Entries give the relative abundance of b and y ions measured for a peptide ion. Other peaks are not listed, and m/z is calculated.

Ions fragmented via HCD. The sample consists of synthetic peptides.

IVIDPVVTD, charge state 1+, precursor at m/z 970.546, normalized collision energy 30
213.160 (81) = b2
235.092 (9) = y2
326.244 (11) = b3
334.161 (28) = y3
441.271 (52) = b4
530.282 (100) = y5
538.324 (35) = b5
637.392 (48) = b6
645.309 (11) = y6
736.460 (18) = b7

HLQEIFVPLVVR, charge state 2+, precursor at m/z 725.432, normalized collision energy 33
175.119 (16) = y1
251.150 (100) = b2
274.187 (2) = y2
373.256 (2) = y3
379.209 (7) = b3
486.340 (1) = y4
508.251 (20) = b4
583.393 (33) = y5
621.336 (14) = b5
682.461 (12) = y6
768.404 (7) = b6
829.529 (50) = y7
867.472 (10) = b7
942.614 (29) = y8
1071.656 (43) = y9
1077.609 (1) = b9
1199.715 (100) = y10
1312.799 (23) = y11

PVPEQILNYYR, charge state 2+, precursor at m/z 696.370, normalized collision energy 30
175.119 (5) = y1
197.128 (23) = b2
338.182 (4) = y2
501.246 (6) = y3
598.309 (100) = y9++
615.289 (15) = y4
647.843 (4) = y10++
728.373 (28) = y5
841.457 (18) = y6
969.515 (31) = y7
1098.558 (12) = y8
1195.611 (79) = y9

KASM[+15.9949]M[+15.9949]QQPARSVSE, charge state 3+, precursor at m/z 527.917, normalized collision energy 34
148.060 (33) = y1
200.139 (6) = b2
217.607 (2) = b4++
235.092 (21) = y2
287.171 (3) = b3
291.125 (13) = b5++
355.154 (30) = b6++
373.196 (13) = y7++
419.183 (7) = b7++
434.207 (11) = b4
577.294 (3) = y5
581.242 (8) = b5
624.795 (4) = b11++
648.331 (6) = y6
674.329 (6) = b12++
709.301 (12) = b6
717.845 (5) = b13++
745.384 (100) = y7
837.359 (3) = b7
873.442 (3) = y8

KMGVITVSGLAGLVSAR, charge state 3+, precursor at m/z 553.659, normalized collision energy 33
175.119 (15) = y1
246.156 (6) = y2
273.174 (3) = y5++
315.686 (2) = b6++
333.188 (27) = y3
337.203 (2) = y7++
408.736 (1) = b8++
416.233 (5) = b4
432.257 (53) = y4
437.247 (3) = b9++
493.789 (2) = b10++
529.317 (9) = b5
545.341 (16) = y5
557.818 (2) = b12++
602.362 (100) = y6
630.364 (11) = b6
673.399 (57) = y7
729.433 (8) = b7
786.483 (4) = y8
816.465 (2) = b8
843.505 (8) = y9
873.486 (36) = b9
930.537 (9) = y10
986.570 (13) = b10
1057.607 (1) = b11
1114.629 (9) = b12